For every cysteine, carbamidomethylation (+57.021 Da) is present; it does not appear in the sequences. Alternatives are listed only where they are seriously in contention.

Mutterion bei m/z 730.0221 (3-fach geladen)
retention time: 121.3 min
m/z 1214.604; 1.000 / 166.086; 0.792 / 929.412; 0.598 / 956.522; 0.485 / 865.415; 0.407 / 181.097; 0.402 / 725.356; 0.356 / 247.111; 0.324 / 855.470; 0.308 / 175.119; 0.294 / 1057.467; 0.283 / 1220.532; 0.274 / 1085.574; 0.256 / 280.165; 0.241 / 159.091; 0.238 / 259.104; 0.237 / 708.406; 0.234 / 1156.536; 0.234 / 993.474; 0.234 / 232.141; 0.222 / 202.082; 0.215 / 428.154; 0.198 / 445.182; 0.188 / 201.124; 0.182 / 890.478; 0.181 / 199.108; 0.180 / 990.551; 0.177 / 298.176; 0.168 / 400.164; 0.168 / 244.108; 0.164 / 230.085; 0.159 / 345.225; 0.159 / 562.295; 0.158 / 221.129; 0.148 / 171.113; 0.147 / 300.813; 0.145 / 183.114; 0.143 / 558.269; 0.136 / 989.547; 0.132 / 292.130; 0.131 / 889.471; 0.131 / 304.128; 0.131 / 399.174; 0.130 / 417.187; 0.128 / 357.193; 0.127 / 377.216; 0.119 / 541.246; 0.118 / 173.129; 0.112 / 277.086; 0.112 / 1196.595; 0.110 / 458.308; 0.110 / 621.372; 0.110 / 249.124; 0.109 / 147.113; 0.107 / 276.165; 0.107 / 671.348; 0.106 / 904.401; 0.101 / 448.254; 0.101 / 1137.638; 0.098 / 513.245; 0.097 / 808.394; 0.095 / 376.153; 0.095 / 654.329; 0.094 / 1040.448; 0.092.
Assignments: 175.119 y1; 276.165 y2; 377.216 y3; 448.254 y4; 562.295 y5; 725.356 y6; 929.412 y8; 1057.467 y9; 1220.532 y10; 202.082 b2; 259.104 b3; 445.182 b4; 558.269 b5; 671.348 b6; 808.394 y7-CH4SO; 865.415 y8-CH4SO; 993.474 y9-CH4SO; 1040.448 y9-NH3; 1156.536 y10-CH4SO; 428.154 b4-NH3; 541.246 b5-NH3; 654.329 b6-NH3; 417.187 a4; 280.165 internal-PTV-H2O; 298.176 internal-PTV; 357.193 internal-GWI; 159.091 Imm-W
Matches:
1. SNGWILPTVYQGM[Oxidation]YNATTR - very high
Modifications: oxidation on M13
Chemical formula: C97H146N26O30S
Theoretical neutral mass: 2187.0419 Da
Bond coverage: 14 of 18
From protein: Aflatoxin B1 aldehyde reductase member 2 (Akr7a2, Q8CG45)
Protein positions: 195-213
Probably co-isolated: VM[Oxidation]EETFSYLLGR (2+, m/z 730.86): 232.141 y2; 247.111 b2; 345.225 y3; 376.153 b3; 458.308 y4; 621.372 y5; 708.406 y6; 855.470 y7; 956.522 y8; 1214.604 y10

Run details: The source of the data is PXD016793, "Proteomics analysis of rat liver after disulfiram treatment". Taxon: Rattus norvegicus. Sample details: strain: Sprague-Dawley; material: liver; treatment: none (standard diet alone); dose: 0 mg/kg body weight; medium: standard diet; time: 12 weeks. The digest was prepared with trypsin. Run on Q Exactive, fragmented with HCD.